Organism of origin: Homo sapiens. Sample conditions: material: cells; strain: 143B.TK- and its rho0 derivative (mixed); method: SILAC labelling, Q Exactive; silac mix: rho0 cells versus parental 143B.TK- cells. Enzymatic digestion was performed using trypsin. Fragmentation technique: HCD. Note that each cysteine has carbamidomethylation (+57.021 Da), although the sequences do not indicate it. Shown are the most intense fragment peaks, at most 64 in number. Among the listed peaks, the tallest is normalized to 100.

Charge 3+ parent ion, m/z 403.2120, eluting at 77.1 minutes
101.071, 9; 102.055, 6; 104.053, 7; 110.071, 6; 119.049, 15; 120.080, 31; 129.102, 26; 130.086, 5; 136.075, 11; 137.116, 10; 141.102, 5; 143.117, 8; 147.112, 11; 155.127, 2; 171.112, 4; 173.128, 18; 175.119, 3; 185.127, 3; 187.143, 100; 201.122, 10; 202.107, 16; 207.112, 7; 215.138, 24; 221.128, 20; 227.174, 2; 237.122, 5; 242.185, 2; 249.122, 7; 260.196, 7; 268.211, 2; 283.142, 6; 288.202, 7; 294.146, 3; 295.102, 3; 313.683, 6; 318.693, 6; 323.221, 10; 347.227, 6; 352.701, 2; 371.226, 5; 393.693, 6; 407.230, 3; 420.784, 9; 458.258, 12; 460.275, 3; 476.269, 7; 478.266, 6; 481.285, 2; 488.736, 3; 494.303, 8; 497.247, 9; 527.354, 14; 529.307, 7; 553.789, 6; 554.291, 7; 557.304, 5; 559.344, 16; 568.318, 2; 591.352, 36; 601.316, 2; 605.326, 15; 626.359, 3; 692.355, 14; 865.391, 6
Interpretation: TLKEEMESLK
Estimated probability: 99%
Molecular formula: C51H90N12O19S; Calculated mass: 1206.6166 Da; Precursor error: -2.0 ppm; Protein match: CTTNBP2 N-terminal-like protein (CTTNBP2NL, Q9P2B4); Position in protein: 262-271; Precursor neutral mass: 1206.614 Da; Order taken from the database: none
Explained peaks: 147.112 y1 +K, 260.196 y2 +L, 347.227 y3 +S, 476.269 y4 +E, 865.391 y7 +EEM, 497.247 y8 2+ +K, 553.789 y9 2+ +L, 215.138 b2 +TL, 601.316 b5 +KEE, 129.102 y1-H2O, 130.086 y1-NH3, 242.185 y2-H2O, 458.258 y4-H2O, 488.736 y8-NH3 2+, 187.143 a2, 371.226 internal-LKE, 102.055 E immonium, 104.053 M immonium, 554.291 y9 2+ M+1